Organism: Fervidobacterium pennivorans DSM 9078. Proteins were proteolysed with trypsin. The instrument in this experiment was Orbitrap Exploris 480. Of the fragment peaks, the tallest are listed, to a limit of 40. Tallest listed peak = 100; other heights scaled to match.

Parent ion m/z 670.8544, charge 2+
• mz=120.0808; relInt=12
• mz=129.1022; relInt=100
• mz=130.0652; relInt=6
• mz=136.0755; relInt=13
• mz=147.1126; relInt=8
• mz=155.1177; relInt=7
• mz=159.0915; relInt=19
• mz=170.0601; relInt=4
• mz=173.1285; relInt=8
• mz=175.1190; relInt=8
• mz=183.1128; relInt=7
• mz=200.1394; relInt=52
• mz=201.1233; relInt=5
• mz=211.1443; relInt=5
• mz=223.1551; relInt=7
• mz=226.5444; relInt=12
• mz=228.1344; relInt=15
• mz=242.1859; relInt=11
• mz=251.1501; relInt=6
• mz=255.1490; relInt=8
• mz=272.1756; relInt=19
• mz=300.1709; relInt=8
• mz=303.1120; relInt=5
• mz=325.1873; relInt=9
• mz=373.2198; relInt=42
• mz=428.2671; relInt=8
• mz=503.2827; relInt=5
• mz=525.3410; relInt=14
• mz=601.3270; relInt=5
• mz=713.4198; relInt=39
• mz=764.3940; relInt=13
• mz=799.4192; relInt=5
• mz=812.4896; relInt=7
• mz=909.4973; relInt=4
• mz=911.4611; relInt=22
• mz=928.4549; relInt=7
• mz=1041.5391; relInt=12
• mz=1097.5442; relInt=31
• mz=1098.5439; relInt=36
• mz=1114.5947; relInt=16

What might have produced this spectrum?
WLLEC[Carbamidomethyl]NPPLAK
Est. probability: 99%

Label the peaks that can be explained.
129.1022,y1-H2O
147.1126,y1
159.0915,Imm-W
200.1394,y2-H2O
201.1233,y2-NH3
272.1756,a2
300.1709,b2
525.3410,y5
799.4192,y7
928.4549,y8
1041.5391,y9

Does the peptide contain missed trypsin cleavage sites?
Count: 0.

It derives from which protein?
Alpha-1,4 glucan phosphorylase (Ferpe_1806, H9UEB6), residues 480 to 490.